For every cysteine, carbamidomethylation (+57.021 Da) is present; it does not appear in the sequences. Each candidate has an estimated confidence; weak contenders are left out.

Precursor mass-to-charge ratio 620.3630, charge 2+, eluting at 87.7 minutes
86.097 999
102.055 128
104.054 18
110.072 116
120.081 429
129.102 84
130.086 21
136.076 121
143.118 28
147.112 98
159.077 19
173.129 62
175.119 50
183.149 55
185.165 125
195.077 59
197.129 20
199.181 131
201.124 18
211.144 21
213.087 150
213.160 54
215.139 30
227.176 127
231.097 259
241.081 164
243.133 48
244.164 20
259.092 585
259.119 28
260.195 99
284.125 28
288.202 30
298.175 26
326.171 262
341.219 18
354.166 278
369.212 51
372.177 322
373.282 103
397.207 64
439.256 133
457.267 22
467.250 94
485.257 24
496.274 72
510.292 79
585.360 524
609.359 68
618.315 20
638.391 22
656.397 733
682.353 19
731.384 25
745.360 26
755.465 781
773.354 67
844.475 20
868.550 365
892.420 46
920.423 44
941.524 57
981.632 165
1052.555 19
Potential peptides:
#1 EELLVAPDILK (99%)
Monoisotopic mass: 1238.7122 Da; Precursor neutral mass: 1238.711 Da
Fragment annotation: imm(L/I) at 86.097, a1 at 102.055, y1-H2O at 129.102, y1-NH3 at 130.086, y1 at 147.112, int. LV-CO at 185.165, int. LL-CO at 199.181, int. PD at 213.087, int. LV at 213.160, int. EL-CO at 215.139, int. LL at 227.176, a2 at 231.097, b2-H2O at 241.081, int. EL at 243.133, b2 at 259.092, y2 at 260.195, int. APD at 284.125, int. PDI at 326.171, b3-H2O at 354.166, b3 at 372.177, y3 at 373.282, int. APDI at 397.207, int. PDIL at 439.256, a4 at 457.267, b4-H2O at 467.250, b4 at 485.257, y5 at 585.360, y6-H2O at 638.391, y6 at 656.397, y7 at 755.465, y8 at 868.550, y9 at 981.632

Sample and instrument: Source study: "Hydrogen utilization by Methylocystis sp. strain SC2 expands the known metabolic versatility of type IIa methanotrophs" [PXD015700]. The origin of the sample is Methylocystis hydrogenophila. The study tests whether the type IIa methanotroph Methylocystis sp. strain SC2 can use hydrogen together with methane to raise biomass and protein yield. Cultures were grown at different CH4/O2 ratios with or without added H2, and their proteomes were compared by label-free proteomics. Experimental condition: strain: SC2; material: cells. The digest was prepared with trypsin. These spectra were measured on Q Exactive.